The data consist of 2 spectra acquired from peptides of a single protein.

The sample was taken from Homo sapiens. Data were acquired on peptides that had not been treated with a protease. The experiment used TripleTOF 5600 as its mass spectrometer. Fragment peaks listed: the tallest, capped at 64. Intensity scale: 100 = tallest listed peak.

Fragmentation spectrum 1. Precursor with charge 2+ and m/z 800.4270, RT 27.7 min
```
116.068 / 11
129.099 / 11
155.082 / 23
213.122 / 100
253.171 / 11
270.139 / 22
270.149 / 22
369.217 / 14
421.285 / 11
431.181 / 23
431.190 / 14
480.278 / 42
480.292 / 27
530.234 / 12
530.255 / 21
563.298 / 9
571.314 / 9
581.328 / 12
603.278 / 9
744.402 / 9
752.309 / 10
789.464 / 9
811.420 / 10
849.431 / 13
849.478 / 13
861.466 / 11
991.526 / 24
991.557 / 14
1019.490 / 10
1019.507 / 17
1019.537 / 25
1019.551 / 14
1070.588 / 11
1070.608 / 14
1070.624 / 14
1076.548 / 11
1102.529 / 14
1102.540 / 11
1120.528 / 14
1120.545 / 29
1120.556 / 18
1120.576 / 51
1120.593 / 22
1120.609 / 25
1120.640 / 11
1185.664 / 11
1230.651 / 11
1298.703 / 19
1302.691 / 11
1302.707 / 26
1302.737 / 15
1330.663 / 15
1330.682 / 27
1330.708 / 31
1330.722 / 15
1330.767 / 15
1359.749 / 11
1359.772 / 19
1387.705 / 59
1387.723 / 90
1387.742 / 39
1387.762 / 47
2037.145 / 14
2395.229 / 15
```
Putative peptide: SDVEVYRAVTPLGPP
Chance of being right: 99%
Ion assignments: 213.122 = y2, 270.149 = y3, 431.181 = b4, 480.278 = y5, 530.255 = b5, 581.328 = y6, 991.526 = a9, 1019.507 = b9, 1070.608 = y10, 1102.540 = b10-H2O, 1120.556 = b10, 1298.703 = y12, 1302.707 = a12, 1330.708 = b12, 1387.723 = b13

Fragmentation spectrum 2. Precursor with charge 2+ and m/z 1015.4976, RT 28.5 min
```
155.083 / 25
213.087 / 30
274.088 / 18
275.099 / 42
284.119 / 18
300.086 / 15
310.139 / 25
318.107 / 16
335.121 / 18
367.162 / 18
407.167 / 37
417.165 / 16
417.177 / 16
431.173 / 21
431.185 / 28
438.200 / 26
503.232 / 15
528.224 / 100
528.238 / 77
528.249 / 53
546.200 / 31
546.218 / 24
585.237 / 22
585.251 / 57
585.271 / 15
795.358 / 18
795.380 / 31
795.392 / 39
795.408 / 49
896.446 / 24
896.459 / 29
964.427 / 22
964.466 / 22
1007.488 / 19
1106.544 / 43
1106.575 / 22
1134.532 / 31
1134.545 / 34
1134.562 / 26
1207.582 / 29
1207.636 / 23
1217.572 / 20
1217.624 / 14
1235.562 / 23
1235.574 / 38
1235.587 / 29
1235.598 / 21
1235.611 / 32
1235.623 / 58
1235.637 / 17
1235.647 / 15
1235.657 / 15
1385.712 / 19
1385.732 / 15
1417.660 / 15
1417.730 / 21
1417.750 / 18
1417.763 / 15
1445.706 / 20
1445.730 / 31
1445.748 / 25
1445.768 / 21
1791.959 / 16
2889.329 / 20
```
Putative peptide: DSDVEVYRAVTPLGPPDAE
Chance of being right: 99%
Ion assignments: 300.086 = b3-H2O, 310.139 = internal-PPD, 367.162 = internal-GPPD, 417.165 = b4, 431.173 = y4, 528.224 = y5, 546.200 = b5, 585.251 = y6, 795.392 = y8, 896.446 = y9, 964.427 = b8, 1106.544 = a10, 1134.545 = b10, 1217.572 = b11-H2O, 1235.587 = b11, 1385.712 = y13, 1417.730 = a13, 1445.730 = b13

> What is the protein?
HLA class II histocompatibility antigen, DQ beta 1 chain (HLA-DQB1, P01920).

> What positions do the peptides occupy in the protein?
DSDVEVYRAVTPLGPPDAE (73-91), SDVEVYRAVTPLGPP (74-88).

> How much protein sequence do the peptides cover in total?
In residues: 19 of 261, or 7%.